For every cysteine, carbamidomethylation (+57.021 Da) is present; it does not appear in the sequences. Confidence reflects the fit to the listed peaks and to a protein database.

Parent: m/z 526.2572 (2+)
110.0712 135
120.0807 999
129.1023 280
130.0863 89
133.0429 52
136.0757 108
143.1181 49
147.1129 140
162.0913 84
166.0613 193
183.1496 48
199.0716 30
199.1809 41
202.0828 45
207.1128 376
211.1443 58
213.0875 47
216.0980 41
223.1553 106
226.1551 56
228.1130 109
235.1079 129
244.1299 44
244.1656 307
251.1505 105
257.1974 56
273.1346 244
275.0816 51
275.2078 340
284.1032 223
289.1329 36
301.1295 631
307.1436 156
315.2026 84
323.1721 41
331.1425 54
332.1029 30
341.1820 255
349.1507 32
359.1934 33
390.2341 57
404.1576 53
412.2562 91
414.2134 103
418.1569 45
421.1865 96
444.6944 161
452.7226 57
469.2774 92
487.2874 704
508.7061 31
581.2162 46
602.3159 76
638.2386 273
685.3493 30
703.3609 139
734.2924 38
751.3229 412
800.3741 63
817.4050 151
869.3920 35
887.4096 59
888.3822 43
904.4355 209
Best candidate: FSNTDPDKK - 99%
Mods: none | Elemental formula: C45H70N12O17 | Calculated mass: 1050.4982 Da | Mass error: +1.6 ppm | Intensity explained: 53% | Protein match: Endoribonuclease LACTB2 (LACTB2, Q53H82) | Position in protein: 275-283 | Taxon: Homo sapiens | Neutral mass: 1050.500 Da | Residues whose order the peaks leave open: none
Fragment ions: 120.0807 = imm(F), 487.2874 = y4, 207.1128 = a2, 275.2078 = y2, 129.1023 = y1-H2O, 341.1820 = PDK internal, 904.4355 = y8, 444.6944 = b8-NH3(2+), 817.4050 = y7, 147.1129 = y1, 703.3609 = y6, 235.1079 = b2, 469.2774 = y4-H2O, 130.0863 = y1-NH3, 602.3159 = y5, 800.3741 = y7-NH3, 887.4096 = y8-NH3, 452.7226 = y8(2+), 390.2341 = y3, 257.1974 = y2-H2O, 331.1425 = b3-H2O, 213.0875 = DP internal, 418.1569 = SNTD internal, 202.0828 = SN internal, 244.1299 = DK internal, 216.0980 = NT internal, 349.1507 = b3, 685.3493 = y6-H2O

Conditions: Species of origin: Homo sapiens. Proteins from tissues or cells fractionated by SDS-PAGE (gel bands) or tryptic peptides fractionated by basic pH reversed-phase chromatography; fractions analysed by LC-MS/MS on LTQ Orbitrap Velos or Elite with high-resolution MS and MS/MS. Recorded for this sample: clinical group: histologically normal; time: adult; material: testis; extract: basic reversed-phase peptide fractionation; method: basic reversed-phase fractionation, LTQ Orbitrap Elite; fraction: 06. Fragmentation: HCD.